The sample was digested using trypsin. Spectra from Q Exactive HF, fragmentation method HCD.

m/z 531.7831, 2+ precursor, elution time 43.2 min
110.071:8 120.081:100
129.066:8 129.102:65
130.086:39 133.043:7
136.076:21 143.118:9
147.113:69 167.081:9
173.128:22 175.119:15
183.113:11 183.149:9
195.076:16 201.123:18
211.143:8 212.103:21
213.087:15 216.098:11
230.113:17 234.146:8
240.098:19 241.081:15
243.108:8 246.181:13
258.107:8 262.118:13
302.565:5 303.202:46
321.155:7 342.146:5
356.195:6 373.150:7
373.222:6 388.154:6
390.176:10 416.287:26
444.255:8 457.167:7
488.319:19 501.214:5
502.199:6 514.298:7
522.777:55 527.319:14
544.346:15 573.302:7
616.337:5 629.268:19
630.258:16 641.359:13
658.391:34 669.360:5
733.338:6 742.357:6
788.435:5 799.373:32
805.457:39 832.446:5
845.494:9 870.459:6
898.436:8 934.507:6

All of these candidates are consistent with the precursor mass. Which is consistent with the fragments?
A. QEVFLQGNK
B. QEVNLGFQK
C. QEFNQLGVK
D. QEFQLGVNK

Final answer: C, QEFNQLGVK. Matching b and y ions: 4 for A, 4 for B, 9 for C and 5 for D.

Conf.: secure
Fragment assignments:
  120.081 Imm-F
  129.102 y1-H2O
  130.086 y1-NH3
  147.113 y1
  230.113 a2
  240.098 b2-H2O
  241.081 b2-NH3
  243.108 internal-NQ
  246.181 y2
  258.107 b2
  262.118 internal-FN
  303.202 y3
  356.195 internal-NQL
  388.154 b3-NH3
  390.176 internal-FNQ
  416.287 y4
  501.214 b4-H2O
  502.199 b4-NH3
  522.777 precursor-H2O++
  527.319 y5-NH3
  544.346 y5
  629.268 b5-H2O
  630.258 b5-NH3
  641.359 y6-NH3
  658.391 y6
  742.357 b6-H2O
  788.435 y7-NH3
  799.373 b7-H2O
  805.457 y7
  898.436 b8-H2O
  934.507 y8